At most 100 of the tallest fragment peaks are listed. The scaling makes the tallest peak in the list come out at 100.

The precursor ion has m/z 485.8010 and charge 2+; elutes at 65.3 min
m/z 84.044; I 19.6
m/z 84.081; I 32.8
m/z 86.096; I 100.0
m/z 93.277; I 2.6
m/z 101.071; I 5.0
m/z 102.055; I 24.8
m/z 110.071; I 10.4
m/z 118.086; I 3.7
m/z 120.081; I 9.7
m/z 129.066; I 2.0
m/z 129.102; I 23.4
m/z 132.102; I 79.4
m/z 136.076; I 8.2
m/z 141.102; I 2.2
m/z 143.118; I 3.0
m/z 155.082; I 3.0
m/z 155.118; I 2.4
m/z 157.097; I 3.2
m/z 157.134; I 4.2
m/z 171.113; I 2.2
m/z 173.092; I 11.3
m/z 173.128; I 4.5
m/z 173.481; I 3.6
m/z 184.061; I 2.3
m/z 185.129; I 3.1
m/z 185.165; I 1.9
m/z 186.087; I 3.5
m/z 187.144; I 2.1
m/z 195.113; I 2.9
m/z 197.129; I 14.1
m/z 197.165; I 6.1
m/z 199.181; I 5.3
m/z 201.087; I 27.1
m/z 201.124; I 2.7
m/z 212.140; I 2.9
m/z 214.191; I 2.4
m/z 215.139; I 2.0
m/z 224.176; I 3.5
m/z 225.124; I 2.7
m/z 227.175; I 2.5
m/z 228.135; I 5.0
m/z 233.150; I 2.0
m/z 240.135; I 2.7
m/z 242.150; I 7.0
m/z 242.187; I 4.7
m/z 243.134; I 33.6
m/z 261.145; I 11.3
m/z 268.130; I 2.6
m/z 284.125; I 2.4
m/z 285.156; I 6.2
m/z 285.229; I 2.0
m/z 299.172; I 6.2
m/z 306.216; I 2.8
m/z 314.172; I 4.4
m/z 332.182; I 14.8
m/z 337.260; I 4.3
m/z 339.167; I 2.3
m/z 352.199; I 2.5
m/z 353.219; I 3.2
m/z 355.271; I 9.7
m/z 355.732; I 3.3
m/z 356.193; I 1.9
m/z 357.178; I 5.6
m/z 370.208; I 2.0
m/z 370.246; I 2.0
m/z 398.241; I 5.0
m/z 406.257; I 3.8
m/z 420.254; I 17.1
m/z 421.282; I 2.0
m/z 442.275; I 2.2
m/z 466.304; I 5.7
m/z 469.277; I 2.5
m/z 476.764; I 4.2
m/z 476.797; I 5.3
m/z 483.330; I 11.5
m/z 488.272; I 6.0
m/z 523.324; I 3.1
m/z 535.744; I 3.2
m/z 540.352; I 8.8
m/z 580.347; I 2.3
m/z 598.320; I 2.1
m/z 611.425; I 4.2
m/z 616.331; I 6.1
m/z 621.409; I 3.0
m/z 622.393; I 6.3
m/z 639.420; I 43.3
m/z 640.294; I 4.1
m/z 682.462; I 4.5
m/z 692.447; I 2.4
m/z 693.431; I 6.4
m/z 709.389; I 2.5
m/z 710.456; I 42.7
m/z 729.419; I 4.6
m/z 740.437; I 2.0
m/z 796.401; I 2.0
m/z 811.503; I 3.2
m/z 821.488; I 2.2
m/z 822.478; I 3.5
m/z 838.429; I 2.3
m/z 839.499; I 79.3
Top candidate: KLLQGVAEL [very high, 99%]
Modifications: none
Molecular formula: C44H79N11O13
Monoisotopic mass: 969.5859 Da
Precursor mass error: +1.6 ppm
Matched intensity: 82%
Bonds covered: 7 of 8
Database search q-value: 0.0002
Protein: Consortin (CNST, Q6PJW8)
Location: 710-718
Organism: Homo sapiens
Order not fixed by the main ion series: K1-L2
What each peak is: E-H2O immonium 84.04, K-NH3 immonium 84.08, L/I immonium 86.10, Q immonium 101.07, E immonium 102.06, internal-GV-CO 129.10, y1 132.10, internal-VA-CO 143.12, internal-GV 157.10, internal-VA 171.11, internal-AE-CO 173.09, internal-QG 186.09, internal-LL-CO 199.18, internal-AE 201.09, a2 214.19, b2-H2O 224.18, internal-LL 227.18, internal-GVA 228.14, internal-LQ 242.15, b2 242.19, y2-H2O 243.13, y2 261.15, internal-QGV 285.16, internal-LQG 299.17, y3-H2O 314.17, y3 332.18, b3-H2O 337.26, b3 355.27, b7(2+) 355.73, internal-QGVA 356.19, internal-GVAE 357.18, internal-LQGV 398.24, b8(2+) 420.25, b4-NH3 466.30, parent-H2O(2+) 476.80, b4 483.33, y5 488.27, b5-NH3 523.32, b5 540.35, y6-H2O 598.32, a6 611.43, y6 616.33, b6-H2O 621.41, b6-NH3 622.39, b6 639.42, a7 682.46, b7-H2O 692.45, b7-NH3 693.43, b7 710.46, y7 729.42, a8 811.50, b8-H2O 821.49, b8-NH3 822.48, b8 839.50

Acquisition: Origin (species): Homo sapiens. Sample conditions: run type: fraction series; strain: SK-N-MC expressing HLA-A*02:01; material: cells; health: Ewing sarcoma; treatment: interferon gamma; dose: 100 IU/mL; time: 24 h; extract: HLA class I peptides (bb7.2 immunoprecipitation); fraction: 3. Protease: none. Mass spectrometer: Orbitrap Fusion. Fragmentation method: HCD.